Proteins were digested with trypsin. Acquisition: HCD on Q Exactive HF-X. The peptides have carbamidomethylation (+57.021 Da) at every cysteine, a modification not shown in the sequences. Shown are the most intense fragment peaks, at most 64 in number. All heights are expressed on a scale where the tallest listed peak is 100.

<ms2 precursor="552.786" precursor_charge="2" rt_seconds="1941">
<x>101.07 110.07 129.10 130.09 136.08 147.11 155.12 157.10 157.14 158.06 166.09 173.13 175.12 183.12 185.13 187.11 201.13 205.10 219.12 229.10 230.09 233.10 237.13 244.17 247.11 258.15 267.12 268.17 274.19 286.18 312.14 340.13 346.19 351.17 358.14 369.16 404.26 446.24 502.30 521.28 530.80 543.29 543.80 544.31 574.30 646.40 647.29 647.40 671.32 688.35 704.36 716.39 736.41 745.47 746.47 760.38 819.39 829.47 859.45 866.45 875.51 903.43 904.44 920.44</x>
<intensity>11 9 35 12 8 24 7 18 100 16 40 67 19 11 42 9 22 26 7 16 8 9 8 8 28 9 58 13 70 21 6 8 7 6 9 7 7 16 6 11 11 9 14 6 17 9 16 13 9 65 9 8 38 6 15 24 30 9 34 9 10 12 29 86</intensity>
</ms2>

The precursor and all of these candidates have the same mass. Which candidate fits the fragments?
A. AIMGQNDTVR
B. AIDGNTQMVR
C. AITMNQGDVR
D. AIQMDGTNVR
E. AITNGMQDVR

Selected: C, AITMNQGDVR.

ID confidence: very strong, 99%
Fragment assignments:
y1 175.12
y2 274.19
y4 446.24
y5 574.30
y6 688.35
y7 819.39
y8 920.44
b2 185.13
b3 286.18
y6-NH3 671.32
b3-H2O 268.17
a2 157.14
int. ITM 346.19
imm. Q 101.07